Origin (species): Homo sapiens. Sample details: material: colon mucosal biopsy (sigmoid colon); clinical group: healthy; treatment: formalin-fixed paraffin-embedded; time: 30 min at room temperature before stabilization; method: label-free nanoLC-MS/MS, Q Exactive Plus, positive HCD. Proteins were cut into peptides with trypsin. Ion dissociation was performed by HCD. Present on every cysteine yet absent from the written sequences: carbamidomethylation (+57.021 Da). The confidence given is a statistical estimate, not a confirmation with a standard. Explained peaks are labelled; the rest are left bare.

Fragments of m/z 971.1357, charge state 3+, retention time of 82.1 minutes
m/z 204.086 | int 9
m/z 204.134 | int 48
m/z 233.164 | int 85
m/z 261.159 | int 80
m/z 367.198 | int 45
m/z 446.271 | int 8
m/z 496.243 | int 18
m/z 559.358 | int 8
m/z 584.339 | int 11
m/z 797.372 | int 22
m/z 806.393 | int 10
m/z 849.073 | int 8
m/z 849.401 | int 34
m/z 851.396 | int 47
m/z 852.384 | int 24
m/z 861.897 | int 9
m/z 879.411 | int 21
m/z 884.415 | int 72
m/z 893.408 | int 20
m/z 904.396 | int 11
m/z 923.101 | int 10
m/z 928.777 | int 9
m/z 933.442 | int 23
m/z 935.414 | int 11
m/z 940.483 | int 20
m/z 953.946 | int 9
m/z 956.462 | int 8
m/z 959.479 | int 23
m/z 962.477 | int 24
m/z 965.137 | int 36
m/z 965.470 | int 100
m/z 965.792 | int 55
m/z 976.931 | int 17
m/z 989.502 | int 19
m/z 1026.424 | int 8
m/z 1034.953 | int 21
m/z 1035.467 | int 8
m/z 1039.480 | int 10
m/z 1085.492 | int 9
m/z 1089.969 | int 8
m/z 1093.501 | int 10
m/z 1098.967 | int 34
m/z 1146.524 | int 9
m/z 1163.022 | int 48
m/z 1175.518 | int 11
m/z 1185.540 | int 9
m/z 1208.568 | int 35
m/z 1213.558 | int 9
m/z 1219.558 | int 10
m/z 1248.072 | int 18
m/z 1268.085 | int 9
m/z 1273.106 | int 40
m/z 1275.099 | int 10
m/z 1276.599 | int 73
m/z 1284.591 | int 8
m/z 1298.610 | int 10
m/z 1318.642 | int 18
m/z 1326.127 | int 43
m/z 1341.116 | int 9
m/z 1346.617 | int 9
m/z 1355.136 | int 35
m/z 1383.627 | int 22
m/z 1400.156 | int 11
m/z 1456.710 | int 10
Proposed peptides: not identified
Measured neutral mass: 2910.385 Da